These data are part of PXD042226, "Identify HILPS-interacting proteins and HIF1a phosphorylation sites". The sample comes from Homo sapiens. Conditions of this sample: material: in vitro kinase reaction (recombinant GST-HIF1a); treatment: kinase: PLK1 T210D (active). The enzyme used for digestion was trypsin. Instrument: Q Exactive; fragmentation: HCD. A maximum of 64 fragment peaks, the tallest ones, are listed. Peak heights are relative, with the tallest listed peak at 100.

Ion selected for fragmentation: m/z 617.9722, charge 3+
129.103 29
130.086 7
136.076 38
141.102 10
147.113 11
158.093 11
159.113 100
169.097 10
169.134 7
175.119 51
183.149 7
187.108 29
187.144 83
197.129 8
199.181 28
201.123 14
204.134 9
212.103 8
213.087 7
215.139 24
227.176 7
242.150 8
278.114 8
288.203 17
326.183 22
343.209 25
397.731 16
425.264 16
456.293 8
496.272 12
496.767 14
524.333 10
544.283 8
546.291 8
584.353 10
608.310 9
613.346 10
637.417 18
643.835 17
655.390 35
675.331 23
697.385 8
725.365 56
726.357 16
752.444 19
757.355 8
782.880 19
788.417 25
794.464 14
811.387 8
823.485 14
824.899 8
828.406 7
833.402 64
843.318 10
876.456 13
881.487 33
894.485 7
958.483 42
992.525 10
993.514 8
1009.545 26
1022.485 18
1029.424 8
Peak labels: none
Suggested sequence: none found
Measured neutral mass: 1850.895 Da